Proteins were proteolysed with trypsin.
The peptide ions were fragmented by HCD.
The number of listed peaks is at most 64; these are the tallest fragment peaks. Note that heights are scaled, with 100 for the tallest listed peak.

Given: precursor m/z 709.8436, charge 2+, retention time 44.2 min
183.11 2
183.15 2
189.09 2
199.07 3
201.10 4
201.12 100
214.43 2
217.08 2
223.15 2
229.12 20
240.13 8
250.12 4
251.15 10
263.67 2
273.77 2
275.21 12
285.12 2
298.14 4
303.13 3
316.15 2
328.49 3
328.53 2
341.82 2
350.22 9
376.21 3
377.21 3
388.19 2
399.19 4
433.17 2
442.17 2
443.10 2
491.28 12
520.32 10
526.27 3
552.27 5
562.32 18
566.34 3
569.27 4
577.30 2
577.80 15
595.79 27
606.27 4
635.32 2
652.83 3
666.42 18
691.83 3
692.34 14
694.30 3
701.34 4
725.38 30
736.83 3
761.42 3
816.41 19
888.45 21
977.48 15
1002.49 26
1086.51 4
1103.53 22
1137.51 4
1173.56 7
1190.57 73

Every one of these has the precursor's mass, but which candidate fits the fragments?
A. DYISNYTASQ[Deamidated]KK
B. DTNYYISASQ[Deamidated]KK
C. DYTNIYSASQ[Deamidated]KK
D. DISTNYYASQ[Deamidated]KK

D (DISTNYYASQ[Deamidated]KK). The number of matched b and y ions is 3 for A, 4 for B, 3 for C and 13 for D.

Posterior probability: 0.99
Peak annotations:
201.12	a2
1190.57	y10
725.38	y6
595.79	y10++
1002.49	y8
1103.53	y9
888.45	y7
229.12	b2
562.32	y5
491.28	y4
275.21	y2
552.27	y9++
399.19	b4-H2O
298.14	b3-H2O
1086.51	y9-NH3
701.34	precursor-NH3++
694.30	b6
303.13	internal STN
199.07	internal SQ[Deamidated]-H2O
285.12	internal STN-H2O
217.08	internal SQ[Deamidated]
316.15	b3
189.09	internal ST